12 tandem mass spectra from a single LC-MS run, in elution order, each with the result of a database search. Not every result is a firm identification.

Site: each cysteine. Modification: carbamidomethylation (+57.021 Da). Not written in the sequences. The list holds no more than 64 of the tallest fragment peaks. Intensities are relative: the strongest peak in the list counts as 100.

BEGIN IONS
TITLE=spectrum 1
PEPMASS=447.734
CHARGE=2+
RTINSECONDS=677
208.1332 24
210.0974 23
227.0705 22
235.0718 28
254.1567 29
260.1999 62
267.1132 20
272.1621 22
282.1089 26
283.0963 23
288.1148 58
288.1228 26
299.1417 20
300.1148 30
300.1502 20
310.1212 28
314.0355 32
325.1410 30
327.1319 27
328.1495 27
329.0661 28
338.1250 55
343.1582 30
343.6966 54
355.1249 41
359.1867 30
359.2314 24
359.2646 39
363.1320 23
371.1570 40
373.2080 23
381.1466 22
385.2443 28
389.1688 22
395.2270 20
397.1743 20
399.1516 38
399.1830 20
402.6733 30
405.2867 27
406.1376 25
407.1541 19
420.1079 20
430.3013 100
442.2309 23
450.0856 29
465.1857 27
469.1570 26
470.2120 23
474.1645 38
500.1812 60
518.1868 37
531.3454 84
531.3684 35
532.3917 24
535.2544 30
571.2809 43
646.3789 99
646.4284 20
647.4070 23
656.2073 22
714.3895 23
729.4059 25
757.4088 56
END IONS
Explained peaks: y4+ = 430.3013, y6+ = 646.3789, y5+ = 531.3454, y2+ = 260.1999, y3+ = 359.2646, b5-H2O+ = 518.1868, TAVL internal = 385.2443, y7-H2O+ = 729.4059, TDTA internal = 389.1688, TAV internal = 272.1621
Matches: {"M(ox)TDTAVLK": "99%"}
Cleavages seen: 5 of 7
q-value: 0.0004

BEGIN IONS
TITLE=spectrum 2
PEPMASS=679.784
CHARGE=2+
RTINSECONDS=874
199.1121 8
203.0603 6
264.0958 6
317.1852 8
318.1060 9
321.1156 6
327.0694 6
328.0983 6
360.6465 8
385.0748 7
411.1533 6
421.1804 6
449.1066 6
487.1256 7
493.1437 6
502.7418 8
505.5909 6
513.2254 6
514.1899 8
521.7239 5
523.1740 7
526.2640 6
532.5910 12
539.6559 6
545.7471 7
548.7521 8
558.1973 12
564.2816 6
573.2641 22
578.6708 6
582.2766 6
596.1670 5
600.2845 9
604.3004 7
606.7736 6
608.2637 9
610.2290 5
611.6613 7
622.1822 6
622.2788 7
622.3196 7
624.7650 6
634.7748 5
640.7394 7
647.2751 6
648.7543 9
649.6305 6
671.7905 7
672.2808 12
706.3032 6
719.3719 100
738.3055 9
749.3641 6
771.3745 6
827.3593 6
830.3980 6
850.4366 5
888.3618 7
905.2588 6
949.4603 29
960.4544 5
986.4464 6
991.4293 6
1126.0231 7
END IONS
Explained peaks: y6+ = 719.3719, y8+ = 949.4603, PPYSQ internal = 573.2641, y9++ = 548.7521, y5+ = 622.3196, y5-H2O+ = 604.3004, y7-H2O+ = 830.3980, b5-H2O+ = 622.1822, b4-H2O+ = 493.1437
Matches: {"M(ox)DM(ox)TEPPYSQK": "90%"}
Cleavages seen: 4 of 10
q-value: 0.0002

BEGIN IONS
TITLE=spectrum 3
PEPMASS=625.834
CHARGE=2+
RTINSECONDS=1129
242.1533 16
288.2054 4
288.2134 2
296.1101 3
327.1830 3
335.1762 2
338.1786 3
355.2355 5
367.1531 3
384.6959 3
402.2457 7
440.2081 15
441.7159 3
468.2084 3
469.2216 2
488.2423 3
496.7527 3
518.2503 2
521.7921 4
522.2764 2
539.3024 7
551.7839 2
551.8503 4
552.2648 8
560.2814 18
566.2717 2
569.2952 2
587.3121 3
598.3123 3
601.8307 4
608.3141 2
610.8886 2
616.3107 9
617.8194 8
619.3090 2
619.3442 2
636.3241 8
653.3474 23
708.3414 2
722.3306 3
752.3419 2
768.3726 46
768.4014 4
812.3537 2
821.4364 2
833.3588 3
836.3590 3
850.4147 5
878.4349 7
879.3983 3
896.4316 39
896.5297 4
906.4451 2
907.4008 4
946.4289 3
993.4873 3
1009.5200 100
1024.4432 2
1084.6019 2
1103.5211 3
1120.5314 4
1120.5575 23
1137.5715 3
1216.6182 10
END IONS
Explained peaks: y8+ = 1009.5200, y6+ = 768.3726, y7+ = 896.4316, y5+ = 653.3474, y9-NH3+ = 1120.5575, y9-H2O++ = 560.2814, b2+ = 242.1533, y7-NH3++ = 440.2081, y5-NH3+ = 636.3241, y3+ = 402.2457, y4+ = 539.3024, y7-H2O+ = 878.4349, b3+ = 355.2355, y7-NH3+ = 879.3983, y9+ = 1137.5715, y5++ = 327.1830, y6++ = 384.6959, b5+ = 598.3123, y8-NH3++ = 496.7527, y4-NH3+ = 522.2764, y9++ = 569.2952
Matches: {"LQLQDNHINR": "99%"}
Cleavages seen: 7 of 9
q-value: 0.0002

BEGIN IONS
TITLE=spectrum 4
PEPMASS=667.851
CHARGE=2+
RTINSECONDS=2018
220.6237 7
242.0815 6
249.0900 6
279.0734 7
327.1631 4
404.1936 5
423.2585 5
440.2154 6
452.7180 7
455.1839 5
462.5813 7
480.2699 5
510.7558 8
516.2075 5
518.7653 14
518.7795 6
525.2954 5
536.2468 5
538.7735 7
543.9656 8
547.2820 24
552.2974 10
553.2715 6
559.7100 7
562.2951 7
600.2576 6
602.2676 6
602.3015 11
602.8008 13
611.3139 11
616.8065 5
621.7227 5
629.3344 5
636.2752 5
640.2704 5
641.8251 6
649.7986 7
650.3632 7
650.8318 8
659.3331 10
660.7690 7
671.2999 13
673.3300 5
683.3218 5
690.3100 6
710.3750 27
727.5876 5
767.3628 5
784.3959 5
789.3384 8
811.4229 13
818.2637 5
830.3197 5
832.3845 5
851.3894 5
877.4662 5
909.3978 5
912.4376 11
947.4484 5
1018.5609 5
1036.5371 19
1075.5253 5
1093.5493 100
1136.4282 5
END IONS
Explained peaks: y10+ = 1093.5493, y6+ = 710.3750, y10++ = 547.2820, y9+ = 1036.5371, y9++ = 518.7653, y11-NH3++ = 602.8008, y7+ = 811.4229, y11++ = 611.3139, b9+ = 912.4376, y11-H2O++ = 602.3015, y4+ = 552.2974, parent-NH3++ = 659.3331, y10-NH3++ = 538.7735, y10-H2O+ = 1075.5253, y3+ = 423.2585
Matches: {"LQGPQTSAEIYK": "98%"}
Cleavages seen: 7 of 11
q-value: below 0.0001

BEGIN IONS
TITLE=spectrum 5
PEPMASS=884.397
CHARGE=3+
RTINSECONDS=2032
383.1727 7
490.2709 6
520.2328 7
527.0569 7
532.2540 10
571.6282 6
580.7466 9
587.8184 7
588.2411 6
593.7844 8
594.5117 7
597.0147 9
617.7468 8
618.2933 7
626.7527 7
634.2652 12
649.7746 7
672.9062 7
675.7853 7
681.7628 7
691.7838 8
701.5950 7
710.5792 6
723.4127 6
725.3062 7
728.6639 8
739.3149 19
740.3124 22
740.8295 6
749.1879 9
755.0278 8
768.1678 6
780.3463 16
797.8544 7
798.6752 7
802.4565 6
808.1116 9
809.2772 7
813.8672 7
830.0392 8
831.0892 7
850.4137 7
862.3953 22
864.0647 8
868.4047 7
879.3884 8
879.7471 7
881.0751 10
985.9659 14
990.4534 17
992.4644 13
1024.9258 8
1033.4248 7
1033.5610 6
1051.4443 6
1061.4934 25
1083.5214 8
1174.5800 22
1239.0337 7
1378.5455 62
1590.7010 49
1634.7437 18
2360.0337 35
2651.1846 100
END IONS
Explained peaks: parent+ = 2651.1846, b11+ = 1378.5455, b13+ = 1590.7010, y20+ = 2360.0337, y9+ = 1061.4934, y7+ = 862.3953, y10+ = 1174.5800, b12++ = 739.3149, y8+ = 990.4534, y15++ = 868.4047
Matches: {"YKNEM(ox)PHSCSQVLAQDCTPELK": "90%"}
Cleavages seen: 7 of 21
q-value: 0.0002

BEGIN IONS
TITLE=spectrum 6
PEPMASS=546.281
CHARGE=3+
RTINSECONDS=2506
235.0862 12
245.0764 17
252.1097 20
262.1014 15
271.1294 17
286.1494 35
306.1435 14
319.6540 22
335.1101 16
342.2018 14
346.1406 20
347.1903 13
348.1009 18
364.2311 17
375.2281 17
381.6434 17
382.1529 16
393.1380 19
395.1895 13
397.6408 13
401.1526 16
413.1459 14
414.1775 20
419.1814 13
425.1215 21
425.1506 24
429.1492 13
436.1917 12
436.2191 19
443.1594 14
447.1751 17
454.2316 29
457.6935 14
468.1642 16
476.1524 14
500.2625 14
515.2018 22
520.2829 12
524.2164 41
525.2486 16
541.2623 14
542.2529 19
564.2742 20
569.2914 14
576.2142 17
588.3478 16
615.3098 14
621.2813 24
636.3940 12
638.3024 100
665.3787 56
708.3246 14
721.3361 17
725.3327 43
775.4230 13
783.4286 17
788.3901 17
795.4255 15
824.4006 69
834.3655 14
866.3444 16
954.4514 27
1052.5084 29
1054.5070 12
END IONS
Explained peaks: y5+ = 638.3024, y7+ = 824.4006, y6+ = 725.3327, y4-NH3+ = 524.2164, b4-H2O+ = 454.2316, y9+ = 1052.5084, y5-NH3+ = 621.2813, y5++ = 319.6540, y4++ = 271.1294, b7-H2O+ = 795.4255, LVE internal = 342.2018, SPHN internal = 436.1917
Matches: {"QELTLVEVSPHNDR": "90%"}
Cleavages seen: 5 of 13
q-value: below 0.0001

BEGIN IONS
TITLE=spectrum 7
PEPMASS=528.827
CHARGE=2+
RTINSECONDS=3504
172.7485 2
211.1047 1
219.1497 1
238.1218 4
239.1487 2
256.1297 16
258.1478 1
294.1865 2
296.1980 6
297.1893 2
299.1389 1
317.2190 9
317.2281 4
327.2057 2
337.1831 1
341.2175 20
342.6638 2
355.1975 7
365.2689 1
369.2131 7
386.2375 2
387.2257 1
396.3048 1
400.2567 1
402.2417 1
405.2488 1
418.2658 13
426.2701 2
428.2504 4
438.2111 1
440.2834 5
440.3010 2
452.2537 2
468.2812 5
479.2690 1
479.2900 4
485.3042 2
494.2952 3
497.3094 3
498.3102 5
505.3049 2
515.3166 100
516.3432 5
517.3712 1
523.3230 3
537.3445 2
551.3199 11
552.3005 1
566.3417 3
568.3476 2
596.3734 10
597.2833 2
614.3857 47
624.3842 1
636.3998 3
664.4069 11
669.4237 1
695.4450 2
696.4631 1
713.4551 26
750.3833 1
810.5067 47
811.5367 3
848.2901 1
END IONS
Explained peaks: y5+ = 515.3166, y6+ = 614.3857, y8+ = 810.5067, y7+ = 713.4551, PTG internal = 256.1297, y4+ = 418.2658, PVVPTG internal = 551.3199, y6-H2O+ = 596.3734, y3+ = 317.2190, PTGI internal = 369.2131, VPTG internal = 355.1975, VPV internal = 296.1980, y5-H2O+ = 497.3094, PVVPT internal = 494.2952, y7-H2O+ = 695.4450, y4-H2O+ = 400.2567, a2+ = 219.1497
Matches: {"FVPVVPTGIK": "99%"}
Cleavages seen: 6 of 9
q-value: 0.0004

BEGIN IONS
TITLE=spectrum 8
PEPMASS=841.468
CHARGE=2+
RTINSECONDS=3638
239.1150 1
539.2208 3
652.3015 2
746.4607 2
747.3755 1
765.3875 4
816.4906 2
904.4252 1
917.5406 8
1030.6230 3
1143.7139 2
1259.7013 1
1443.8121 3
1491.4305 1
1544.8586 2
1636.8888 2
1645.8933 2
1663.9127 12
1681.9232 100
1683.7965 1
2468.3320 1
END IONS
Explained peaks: parent+ = 1681.9232, y9+ = 917.5406, b7+ = 765.3875, y10+ = 1030.6230, y14+ = 1443.8121, b5+ = 539.2208, y15+ = 1544.8586, b6+ = 652.3015, y8+ = 816.4906, y11+ = 1143.7139, b7-H2O+ = 747.3755, b2+ = 239.1150
Matches: {"HTGQDLITAGSLTVIR": "90%"}
Cleavages seen: 6 of 15
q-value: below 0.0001

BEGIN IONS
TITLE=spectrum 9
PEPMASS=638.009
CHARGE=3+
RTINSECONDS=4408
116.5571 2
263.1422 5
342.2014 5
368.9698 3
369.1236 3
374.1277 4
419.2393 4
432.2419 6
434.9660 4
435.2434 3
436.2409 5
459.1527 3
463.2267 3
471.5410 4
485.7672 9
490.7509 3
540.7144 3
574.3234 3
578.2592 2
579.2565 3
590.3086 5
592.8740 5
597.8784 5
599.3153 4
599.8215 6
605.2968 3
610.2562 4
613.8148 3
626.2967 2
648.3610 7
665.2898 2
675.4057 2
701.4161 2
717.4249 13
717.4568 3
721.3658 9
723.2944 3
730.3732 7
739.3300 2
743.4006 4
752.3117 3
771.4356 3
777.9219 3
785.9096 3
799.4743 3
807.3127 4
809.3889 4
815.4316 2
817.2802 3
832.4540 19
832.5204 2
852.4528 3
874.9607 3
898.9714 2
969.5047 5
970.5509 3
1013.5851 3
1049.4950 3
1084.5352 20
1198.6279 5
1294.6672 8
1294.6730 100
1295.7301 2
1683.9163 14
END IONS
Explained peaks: y11+ = 1294.6730, y9+ = 1084.5352, y7+ = 832.4540, y14+ = 1683.9163, y6+ = 717.4249, y10++ isotope = 599.8215, b3+ = 342.2014, y10-H2O++ = 590.3086, y8+ = 969.5047, y10++ = 599.3153, PLDH internal = 463.2267, y13++ = 785.9096, PLDHD internal = 578.2592, y7-NH3+ = 815.4316
Matches: {"VELLYPLDHDQTSIIR": "99%"}
Cleavages seen: 8 of 15
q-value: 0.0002

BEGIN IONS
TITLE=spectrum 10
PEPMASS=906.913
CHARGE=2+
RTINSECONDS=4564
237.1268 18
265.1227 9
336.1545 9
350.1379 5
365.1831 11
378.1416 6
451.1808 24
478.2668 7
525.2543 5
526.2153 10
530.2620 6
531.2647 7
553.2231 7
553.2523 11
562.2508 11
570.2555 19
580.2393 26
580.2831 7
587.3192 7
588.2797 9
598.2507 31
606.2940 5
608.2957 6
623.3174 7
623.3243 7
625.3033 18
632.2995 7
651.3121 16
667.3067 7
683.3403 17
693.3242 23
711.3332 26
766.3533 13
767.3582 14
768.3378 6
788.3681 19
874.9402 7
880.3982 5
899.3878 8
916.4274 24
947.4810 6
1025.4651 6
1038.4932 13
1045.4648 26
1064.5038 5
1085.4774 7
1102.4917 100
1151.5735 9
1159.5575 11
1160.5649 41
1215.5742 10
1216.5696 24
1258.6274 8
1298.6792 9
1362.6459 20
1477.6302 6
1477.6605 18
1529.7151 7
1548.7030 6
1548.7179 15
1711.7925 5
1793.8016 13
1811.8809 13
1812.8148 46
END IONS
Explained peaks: y9+ = 1102.4917, parent+ = 1812.8148, b5+ = 598.2507, b5-H2O+ = 580.2393, y8+ = 1045.4648, b6+ = 711.3332, b4+ = 451.1808, y7+ = 916.4274, b6-H2O+ = 693.3242, y11+ = 1362.6459, y6+ = 788.3681, a5+ = 570.2555, y5+ = 625.3033, a2+ = 237.1268, y12+ = 1477.6605, a6+ = 683.3403, y9-CH4SO+ = 1038.4932, y13-NH3++ = 766.3533, y3+ = 365.1831, y10+ = 1215.5742, b2+ = 265.1227, y10-CH4SO+ = 1151.5735, b3+ = 336.1545, y7-NH3+ = 899.3878, y4+ = 478.2668, y9-NH3+ = 1085.4774, y13+ = 1548.7030, y10++ = 608.2957, b9+ = 1025.4651, y14+ = 1711.7925
Matches: {"TYADFLGEQYM(ox)ISMK": "99%"}
Cleavages seen: 12 of 14
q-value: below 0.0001

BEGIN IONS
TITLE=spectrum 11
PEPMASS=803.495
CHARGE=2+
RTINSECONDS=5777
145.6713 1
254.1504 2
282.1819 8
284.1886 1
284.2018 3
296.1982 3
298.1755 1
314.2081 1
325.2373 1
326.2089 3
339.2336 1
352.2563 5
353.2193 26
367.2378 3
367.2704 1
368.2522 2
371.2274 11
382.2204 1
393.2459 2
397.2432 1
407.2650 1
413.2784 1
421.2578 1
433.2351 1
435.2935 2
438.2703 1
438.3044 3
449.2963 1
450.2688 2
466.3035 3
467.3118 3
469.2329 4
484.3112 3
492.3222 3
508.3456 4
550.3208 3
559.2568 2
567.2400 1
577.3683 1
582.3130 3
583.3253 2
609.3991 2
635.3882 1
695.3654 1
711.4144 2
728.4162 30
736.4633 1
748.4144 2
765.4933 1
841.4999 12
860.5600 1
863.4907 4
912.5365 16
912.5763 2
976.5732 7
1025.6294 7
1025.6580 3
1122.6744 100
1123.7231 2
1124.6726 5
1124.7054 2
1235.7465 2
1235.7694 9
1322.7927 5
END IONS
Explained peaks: y10+ = 1122.6744, y6+ = 728.4162, b4-H2O+ = 353.2193, y8+ = 912.5365, y7+ = 841.4999, b4+ = 371.2274, y11+ = 1235.7694, PIA internal = 282.1819, y9+ = 1025.6294, y12+ = 1322.7927, b5-H2O+ = 466.3035, PLEEI internal = 582.3130, b5+ = 484.3112, LSL-H2O internal = 296.1982, b3+ = 284.2018, LSL internal = 314.2081, SLP internal = 298.1755, b8+ = 765.4933, b9-H2O+ = 860.5600, y7++ = 421.2578
Matches: {"VALSLPIALPLEEIK": "99%"}
Cleavages seen: 7 of 14
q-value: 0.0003

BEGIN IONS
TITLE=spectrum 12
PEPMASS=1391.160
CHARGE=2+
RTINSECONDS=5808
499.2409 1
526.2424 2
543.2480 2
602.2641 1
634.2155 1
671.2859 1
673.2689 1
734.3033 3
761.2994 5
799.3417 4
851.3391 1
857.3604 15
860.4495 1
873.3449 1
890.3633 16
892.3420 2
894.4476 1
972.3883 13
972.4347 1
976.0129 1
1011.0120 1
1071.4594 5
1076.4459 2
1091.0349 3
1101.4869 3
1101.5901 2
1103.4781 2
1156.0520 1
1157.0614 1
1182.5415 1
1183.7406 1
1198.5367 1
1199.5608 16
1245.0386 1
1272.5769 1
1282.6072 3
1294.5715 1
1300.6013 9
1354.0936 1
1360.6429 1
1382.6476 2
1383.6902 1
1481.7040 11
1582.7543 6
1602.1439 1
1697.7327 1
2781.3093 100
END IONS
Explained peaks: parent+ = 2781.3093, b12+ = 1199.5608, b15+ = 1481.7040, y16+ = 1582.7543, y13-H2O+ = 1282.6072, parent-NH3++ = 1382.6476, b12-NH3+ = 1182.5415, y8+ = 860.4495, b9+ = 972.4347
Matches: {"EGERGEKGEAGVQGPPGNDGLVGQMGQK": "60%"}

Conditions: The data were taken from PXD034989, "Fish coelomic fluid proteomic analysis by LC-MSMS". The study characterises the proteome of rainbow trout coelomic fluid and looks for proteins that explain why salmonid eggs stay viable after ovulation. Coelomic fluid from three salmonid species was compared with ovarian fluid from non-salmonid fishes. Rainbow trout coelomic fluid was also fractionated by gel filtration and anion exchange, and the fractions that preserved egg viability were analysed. Proteins were proteolysed with trypsin. What were the spectra measured on? timsTOF Pro.